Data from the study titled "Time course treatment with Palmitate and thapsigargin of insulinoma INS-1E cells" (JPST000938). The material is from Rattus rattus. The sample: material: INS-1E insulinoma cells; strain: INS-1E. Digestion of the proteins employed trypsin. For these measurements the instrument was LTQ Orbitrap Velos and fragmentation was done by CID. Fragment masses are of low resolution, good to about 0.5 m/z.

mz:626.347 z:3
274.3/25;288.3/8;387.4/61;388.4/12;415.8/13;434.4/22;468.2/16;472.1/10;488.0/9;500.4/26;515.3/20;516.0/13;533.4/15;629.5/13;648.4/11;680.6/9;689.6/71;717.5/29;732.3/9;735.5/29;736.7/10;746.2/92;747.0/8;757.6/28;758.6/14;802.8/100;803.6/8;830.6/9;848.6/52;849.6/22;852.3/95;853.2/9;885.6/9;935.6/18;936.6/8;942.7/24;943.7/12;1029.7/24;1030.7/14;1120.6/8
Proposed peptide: [iTRAQ8plex]-EVDSISGQQEIIVR
Match probability: 99%
Molecular formula: C73[13C]7H137N22[15N]O28
Calculated mass: 1876.0209 Da
Explained intensity: 91%
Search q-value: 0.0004
Neutral mass: 1876.019 Da
Residues the ladder does not order: none
Peaks accounted for:
802.8: b12++
852.3: b13++
746.2: b11++
689.6: b10++
387.4: y3
848.6: b5
717.5: b4-H2O
735.5: b4
757.6: y6
500.4: y4
274.3: y2
1029.7: y9
942.7: y8
434.4: b1
849.6: b5 13C
515.3: y9++ or b2-H2O
935.6: b6
533.4: b2
1030.7: y9 13C
758.6: y6 13C
629.5: y5
943.7: y8 13C
388.4: y3 13C
648.4: b3
472.1: y8++
488.0: b7-H2O++
830.6: b5-H2O
885.6: y7
680.6: b10-H2O++
1120.6: b8
936.6: b6 13C